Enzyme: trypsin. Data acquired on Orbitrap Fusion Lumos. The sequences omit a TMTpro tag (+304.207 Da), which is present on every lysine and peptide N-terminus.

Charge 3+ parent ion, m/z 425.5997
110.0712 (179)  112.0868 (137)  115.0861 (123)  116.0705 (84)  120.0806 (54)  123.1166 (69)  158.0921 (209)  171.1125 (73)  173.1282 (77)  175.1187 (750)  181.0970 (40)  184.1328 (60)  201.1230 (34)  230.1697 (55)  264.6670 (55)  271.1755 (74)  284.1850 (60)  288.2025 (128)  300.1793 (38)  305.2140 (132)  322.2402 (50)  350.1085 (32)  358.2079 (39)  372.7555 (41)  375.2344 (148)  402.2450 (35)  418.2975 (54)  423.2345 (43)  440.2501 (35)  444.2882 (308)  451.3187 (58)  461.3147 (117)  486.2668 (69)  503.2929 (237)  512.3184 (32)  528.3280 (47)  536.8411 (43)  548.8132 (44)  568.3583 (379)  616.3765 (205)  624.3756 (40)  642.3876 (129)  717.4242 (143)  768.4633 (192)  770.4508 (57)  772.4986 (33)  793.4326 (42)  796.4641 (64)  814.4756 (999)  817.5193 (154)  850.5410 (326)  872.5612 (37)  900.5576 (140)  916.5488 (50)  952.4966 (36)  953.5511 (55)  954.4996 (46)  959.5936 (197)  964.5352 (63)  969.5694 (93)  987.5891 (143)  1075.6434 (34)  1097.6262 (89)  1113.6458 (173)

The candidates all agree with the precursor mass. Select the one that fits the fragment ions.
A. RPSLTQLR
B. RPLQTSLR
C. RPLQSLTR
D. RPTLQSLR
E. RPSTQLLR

D, peptide RPTLQSLR. A count of matched b and y ions gives 6 for A, 8 for B, 4 for C, 11 for D and 6 for E.

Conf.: 0.99
Peak identities: Imm-R-NH3 = 112.0868; y1-NH3 = 158.0921; internal SL-CO = 173.1282; y1 = 175.1187; internal SL = 201.1230; y2-NH3 = 271.1755; y2 = 288.2025; y5-NH3²⁺ = 300.1793; whole tag = 305.2140; y3-NH3 = 358.2079; y3 = 375.2344; internal PTLQ = 440.2501; b1 = 461.3147; y4-NH3 = 486.2668; y4 = 503.2929; y5 = 616.3765; b3-NH3 = 642.3876; y6 = 717.4242; b4 = 772.4986; y7-H2O = 796.4641; y7 = 814.4756; a5 = 872.5612; b5 = 900.5576; a6 = 959.5936; b6-H2O = 969.5694; b6 = 987.5891